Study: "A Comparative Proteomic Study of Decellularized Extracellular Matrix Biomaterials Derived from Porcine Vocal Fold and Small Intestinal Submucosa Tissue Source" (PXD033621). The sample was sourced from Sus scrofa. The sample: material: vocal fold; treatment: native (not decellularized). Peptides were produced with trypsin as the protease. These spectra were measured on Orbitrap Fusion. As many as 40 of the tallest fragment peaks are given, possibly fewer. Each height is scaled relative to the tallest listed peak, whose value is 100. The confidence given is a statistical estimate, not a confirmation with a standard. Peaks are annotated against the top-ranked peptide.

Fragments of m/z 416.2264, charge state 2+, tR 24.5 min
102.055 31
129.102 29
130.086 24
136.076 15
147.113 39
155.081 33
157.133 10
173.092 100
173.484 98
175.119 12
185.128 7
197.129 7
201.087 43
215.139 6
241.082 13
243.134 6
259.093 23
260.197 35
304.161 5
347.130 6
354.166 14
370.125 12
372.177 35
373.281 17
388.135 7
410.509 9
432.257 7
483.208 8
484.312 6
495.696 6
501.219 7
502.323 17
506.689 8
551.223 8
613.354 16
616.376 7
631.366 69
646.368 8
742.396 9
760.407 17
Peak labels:
102.06	E immonium
129.10	y1-H2O
130.09	y1-NH3
147.11	y1
173.09	a2
201.09	b2
215.14	EL-CO internal
241.08	EE-H2O internal
243.13	EL internal
259.09	EE internal
260.20	y2
354.17	EEL-H2O internal
370.13	EEE-H2O internal
372.18	EEL internal
373.28	y3
388.14	EEE internal
484.31	y4-H2O
501.22	EEEL internal
502.32	y4
613.35	y5-H2O
631.37	y5
742.40	y6-H2O
760.41	y6
Candidates, best first:
1. AEEELIK [0.98]
Modifications: none
Chemical formula: C36H62N8O14
Theoretical neutral mass: 830.4385 Da
Explained intensity: 69%
Precursor neutral mass: 830.438 Da
Residues whose order the peaks leave open: none